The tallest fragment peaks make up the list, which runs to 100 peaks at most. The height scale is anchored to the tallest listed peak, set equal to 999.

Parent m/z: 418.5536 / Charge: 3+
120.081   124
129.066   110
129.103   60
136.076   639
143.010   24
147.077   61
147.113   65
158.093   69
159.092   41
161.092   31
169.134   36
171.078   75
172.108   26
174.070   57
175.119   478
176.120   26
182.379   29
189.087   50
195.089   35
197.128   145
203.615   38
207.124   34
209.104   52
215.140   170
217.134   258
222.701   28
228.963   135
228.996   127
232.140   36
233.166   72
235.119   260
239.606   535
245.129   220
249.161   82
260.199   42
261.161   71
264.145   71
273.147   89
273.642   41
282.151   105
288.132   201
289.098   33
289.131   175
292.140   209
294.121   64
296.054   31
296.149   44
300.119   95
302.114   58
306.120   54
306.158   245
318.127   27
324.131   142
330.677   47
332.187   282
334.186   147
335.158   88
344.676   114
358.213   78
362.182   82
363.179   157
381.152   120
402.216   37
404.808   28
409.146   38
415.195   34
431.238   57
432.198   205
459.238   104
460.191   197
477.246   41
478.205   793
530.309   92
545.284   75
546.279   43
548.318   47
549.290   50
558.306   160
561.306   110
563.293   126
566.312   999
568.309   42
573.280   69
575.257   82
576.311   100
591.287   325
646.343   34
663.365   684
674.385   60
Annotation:
  175.119 y(1) +R
  306.158 y(2) +M
  566.312 y(4) +FI
  663.365 y(5) +P
  332.187 y(5)^2
  292.140 b(3) +PGH
  363.179 b(4) +A
  478.205 b(5) +D
  239.606 b(5)^2
  591.287 b(6) +L
  296.149 b(6)^2
  344.676 b(7)^2 +P
  158.093 y(1)-NH3
  289.131 y(2)-NH3
  402.216 y(3)-NH3
  549.290 y(4)-NH3
  646.343 y(5)-NH3
  460.191 b(5)-H2O
  573.280 b(6)-H2O
  264.145 a(3)
  563.293 a(6)
  195.089 internal GH
  209.104 internal HA
  217.134 internal PF-CO
  233.166 internal FI-CO
  245.129 internal PF
  261.161 internal FI
  324.131 internal HAD
  358.213 internal LPF
  381.152 internal GHAD
  120.081 Imm-F
  176.120 y(1) M+1
Assignment: PGHADLPFIMR
Probability correct: 0.99
Other candidates: -
Modifications: none; Molecular formula: C57H88N16O14S; Matched intensity: 59%; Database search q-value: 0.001; Observed mass: 1252.639 Da

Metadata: The sample: organism: Metallosphaera javensis; material: whole cells; treatment: none (host monoculture). Digestion: trypsin. Run on Orbitrap Exploris 480, fragmented with HCD.